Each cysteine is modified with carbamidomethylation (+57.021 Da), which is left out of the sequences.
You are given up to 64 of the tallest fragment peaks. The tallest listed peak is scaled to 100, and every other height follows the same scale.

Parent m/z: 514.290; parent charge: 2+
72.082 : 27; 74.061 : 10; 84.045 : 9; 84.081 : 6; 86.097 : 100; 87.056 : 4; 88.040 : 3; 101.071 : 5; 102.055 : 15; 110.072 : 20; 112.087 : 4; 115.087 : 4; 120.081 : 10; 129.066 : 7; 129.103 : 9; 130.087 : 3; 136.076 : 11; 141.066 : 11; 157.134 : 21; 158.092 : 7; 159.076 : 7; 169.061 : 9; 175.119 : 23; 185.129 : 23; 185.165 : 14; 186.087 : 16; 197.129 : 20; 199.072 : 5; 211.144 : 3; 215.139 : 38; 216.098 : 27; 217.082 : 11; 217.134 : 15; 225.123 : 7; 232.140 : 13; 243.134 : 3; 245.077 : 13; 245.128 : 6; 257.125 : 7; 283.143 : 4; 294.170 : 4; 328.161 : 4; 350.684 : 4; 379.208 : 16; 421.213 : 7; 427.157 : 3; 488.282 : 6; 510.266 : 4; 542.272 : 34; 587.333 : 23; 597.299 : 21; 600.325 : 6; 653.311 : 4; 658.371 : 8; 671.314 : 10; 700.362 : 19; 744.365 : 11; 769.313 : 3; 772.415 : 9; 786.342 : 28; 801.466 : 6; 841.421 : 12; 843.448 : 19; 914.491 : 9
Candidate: IAANAPLAMR
Assignment confidence: 99%
PTMs: none; Calculated monoisotopic mass: 1026.5644 Da; Matched intensity: 33%; Backbone bonds with an ion: 6 of 9; Source protein: Enoyl-CoA hydratase/isomerase family protein (MXAN_6608, Q1CXZ7); Species: Myxococcus xanthus; Stretches of unproven order: P6-M9
Peaks accounted for: Imm-L/I = 86.097, Imm-N = 87.056, Imm-R-NH3 = 112.087, a(2) = 157.134, y(1)-NH3 = 158.092, y(1) = 175.119, b(2) = 185.129, internal AAN = 257.125, internal NAP = 283.143, y(5)++ = 294.170, internal AANA = 328.161, y(5) = 587.333, y(6) = 658.371, y(7) = 772.415, y(8) = 843.448, y(9) = 914.491

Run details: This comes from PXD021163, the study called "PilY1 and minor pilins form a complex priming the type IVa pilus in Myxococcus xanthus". Sample: Myxococcus xanthus DK 1622. Recorded for this sample: strain: DK1622 derivative. Proteins were digested with trypsin. These spectra were measured on Q Exactive.